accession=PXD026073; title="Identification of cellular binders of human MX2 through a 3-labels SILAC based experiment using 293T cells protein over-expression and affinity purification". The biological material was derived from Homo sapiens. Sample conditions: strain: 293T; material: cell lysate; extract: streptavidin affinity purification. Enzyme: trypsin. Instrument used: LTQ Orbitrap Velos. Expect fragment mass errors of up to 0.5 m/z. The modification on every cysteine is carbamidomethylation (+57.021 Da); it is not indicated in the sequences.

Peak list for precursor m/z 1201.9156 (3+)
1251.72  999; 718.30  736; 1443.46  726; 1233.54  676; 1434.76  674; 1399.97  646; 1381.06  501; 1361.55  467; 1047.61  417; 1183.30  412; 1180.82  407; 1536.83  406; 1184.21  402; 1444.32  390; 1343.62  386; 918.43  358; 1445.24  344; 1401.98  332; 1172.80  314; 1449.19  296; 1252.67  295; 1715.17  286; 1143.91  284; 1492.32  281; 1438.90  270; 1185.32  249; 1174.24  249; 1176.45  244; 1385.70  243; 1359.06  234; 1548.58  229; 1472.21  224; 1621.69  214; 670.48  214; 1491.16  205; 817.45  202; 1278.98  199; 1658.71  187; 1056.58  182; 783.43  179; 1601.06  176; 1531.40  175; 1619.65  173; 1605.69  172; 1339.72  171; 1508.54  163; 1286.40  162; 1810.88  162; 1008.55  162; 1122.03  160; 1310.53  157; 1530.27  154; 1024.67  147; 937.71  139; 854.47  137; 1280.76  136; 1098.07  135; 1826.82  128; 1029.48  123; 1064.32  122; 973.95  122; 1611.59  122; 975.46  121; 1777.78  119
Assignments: 718.30 is y6, 783.43 is b6, 817.45 is y7, 918.43 is y8, 1024.67 is b8, 1029.48 is y9-H2O, 1047.61 is y9, 1056.58 is b18++, 1122.03 is b19++, 1176.45 is y10, 1233.54 is y11, 1278.98 is b22++, 1343.62 is b23++, 1361.55 is y12, 1434.76 is b25-H2O++, 1443.46 is b25++, 1472.21 is b26++, 1536.83 is b27++, 1605.69 is y14, 1658.71 is b29++ or y15-H2O, 1715.17 is b30++, 1777.78 is y16, 1826.82 is b15
Hits:
* M[Oxidation]FFLIDK[Methyl]VNAFNQDITALMQGEETVGEEDIR - low, 45%
* M[Oxidation]FFLIDKVNAFNQD[Methyl]ITALMQGEETVGEEDIR - very low, 25%
* M[Oxidation]FFLID[Methyl]KVNAFNQDITALMQGEETVGEEDIR - very low, 10%
Protein: Interferon-induced GTP-binding protein Mx1 (MX1, P20591)
Position in protein: 372-402
Neutral mass: 3602.725 Da